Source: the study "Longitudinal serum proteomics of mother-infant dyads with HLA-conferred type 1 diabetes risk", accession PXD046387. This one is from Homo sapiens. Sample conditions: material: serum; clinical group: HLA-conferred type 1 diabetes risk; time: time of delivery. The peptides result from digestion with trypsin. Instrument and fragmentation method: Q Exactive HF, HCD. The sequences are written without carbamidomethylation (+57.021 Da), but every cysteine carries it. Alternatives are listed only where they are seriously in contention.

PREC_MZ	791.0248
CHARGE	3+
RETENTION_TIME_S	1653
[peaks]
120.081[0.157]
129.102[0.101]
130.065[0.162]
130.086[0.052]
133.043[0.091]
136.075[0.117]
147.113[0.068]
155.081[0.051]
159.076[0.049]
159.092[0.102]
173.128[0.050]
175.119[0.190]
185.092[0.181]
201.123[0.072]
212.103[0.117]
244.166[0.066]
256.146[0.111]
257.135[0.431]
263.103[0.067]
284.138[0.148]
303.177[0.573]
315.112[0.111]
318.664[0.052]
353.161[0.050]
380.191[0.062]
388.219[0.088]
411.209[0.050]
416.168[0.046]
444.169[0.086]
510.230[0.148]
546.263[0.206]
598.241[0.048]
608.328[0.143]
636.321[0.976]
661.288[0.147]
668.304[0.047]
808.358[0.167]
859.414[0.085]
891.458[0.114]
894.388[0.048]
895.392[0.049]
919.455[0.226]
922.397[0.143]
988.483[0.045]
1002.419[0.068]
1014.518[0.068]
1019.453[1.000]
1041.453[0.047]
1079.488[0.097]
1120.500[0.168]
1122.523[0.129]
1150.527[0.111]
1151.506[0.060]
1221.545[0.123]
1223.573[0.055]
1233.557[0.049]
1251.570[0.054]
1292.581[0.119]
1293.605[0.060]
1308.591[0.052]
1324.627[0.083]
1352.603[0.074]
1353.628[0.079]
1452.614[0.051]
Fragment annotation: 175.12: y1 +R, 303.18: y2 +Q, 546.26: y4 +QD, 661.29: y5 +D, 808.36: y6 +F, 922.40: y7 +N, 1019.45: y8 +P, 510.23: y8²⁺, 1120.50: y9 +T, 1221.55: y10 +T, 1292.58: y11 +A, 1452.61: y12 +C, 257.14: b2 +[Carbamyl]-GR, 411.21: b4 +PG, 636.32: b6 +PQ, 318.66: b6²⁺, 919.46: b8 +PW, 1079.49: b9 +C, 1150.53: b10 +A, 1251.57: b11 +T, 1352.60: b12 +T, 1002.42: y8-NH3, 1233.56: b11-H2O, 668.30: b12-NH3²⁺, 608.33: a6, 891.46: a8, 1122.52: a10, 1223.57: a11, 1324.63: a12, 155.08: int(PG), 212.10: int(PN), 256.15: int(PW-CO), 263.10: int(FD), 284.14: int(PW), 380.19: int(PGPQ), 444.17: int(PWC), 120.08: imm(F), 133.04: imm(C(cam)), 159.09: imm(W)
Best hit: [Carbamyl]-GRPGPQPWCATTPNFDQDQR (probable, 85%)
Modifications: carbamylation on the N-terminus | Molecular formula: C100H147N33O33S | Precursor error: -1.4 ppm | Share of listed intensity explained: 79% | Backbone bonds with an ion: 14 of 19 | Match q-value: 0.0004 | Organism: Homo sapiens | Neutral mass: 2370.053 Da | Order not fixed by the main ion series: G1-R2, P3-G4, P5-Q6, P7-W8, Q17-D18